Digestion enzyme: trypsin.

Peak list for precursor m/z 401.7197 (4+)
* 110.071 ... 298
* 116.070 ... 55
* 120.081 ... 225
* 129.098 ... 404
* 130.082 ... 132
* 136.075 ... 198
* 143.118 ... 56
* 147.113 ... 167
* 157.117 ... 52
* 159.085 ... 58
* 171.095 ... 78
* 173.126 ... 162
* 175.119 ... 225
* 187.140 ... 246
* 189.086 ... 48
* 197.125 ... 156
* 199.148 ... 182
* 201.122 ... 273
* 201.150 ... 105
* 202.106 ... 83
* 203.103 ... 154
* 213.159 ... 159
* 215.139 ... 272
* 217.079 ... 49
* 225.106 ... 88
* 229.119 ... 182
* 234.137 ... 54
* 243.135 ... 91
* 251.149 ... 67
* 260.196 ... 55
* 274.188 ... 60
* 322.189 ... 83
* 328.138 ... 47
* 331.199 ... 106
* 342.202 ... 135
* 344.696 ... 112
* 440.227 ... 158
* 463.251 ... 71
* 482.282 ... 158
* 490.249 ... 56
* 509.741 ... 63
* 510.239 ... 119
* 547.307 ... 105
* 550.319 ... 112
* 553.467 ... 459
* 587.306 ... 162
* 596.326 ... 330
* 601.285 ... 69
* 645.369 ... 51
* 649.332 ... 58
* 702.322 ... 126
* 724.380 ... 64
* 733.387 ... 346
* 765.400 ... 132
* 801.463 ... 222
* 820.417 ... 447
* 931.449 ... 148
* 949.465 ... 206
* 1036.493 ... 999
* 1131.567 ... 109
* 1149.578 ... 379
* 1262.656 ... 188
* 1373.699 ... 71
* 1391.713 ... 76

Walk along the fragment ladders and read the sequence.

Neutral precursor mass: 1602.850 Da, from m/z 401.7197 at charge 4+.

Here is the y series, read from the C-terminus and starting from water plus a proton (19.018):
y1 175.119: +156.101 = R
y2 274.188: +99.069 = V
y4 482.282: +208.094 = a gap that fits A + H (order open)
y5 596.326: +114.044 = N
y6 733.387: +137.061 = H
y7 820.417: +87.030 = S
y8 949.465: +129.048 = E
y9 1036.493: +87.028 = S
y10 1149.578: +113.085 = L/I
y11 1262.656: +113.078 = L/I
y12 1391.713: +129.057 = E
Gap from the last y ion to MH+: 212.14 = a gap that fits L/I + V (order open)

Take a proton (1.007) as the start and read the b series from the N-terminus:
b2 213.159: +212.152 = a gap that fits L/I + V (order open)
b3 342.202: +129.043 = E

Partial sequence: <gap 212.152>ELLSESHN<gap 208.094>VR. Read L as L or I.

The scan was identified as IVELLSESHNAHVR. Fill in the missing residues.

Gap 212.152 -> IV (212.152)
Gap 208.094 -> AH (208.096)
The whole peptide comes to 1602.848 Da, against 1602.850 measured.

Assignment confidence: 99%
Explained peaks: 175.12 [y1]; 274.19 [y2]; 482.28 [y4]; 596.33 [y5]; 733.39 [y6]; 820.42 [y7]; 949.47 [y8]; 1036.49 [y9]; 1149.58 [y10]; 1262.66 [y11]; 1391.71 [y12]; 213.16 [b2]; 342.20 [b3]; 931.45 [y8-H2O]; 509.74 [y9-H2O(2+)]; 510.24 [y9-NH3(2+)]; 1131.57 [y10-H2O]; 1373.70 [y12-H2O]; 201.12 [int LS]; 215.14 [int EL-CO]; 229.12 [int VE]; 243.14 [int EL]; 110.07 [imm. H]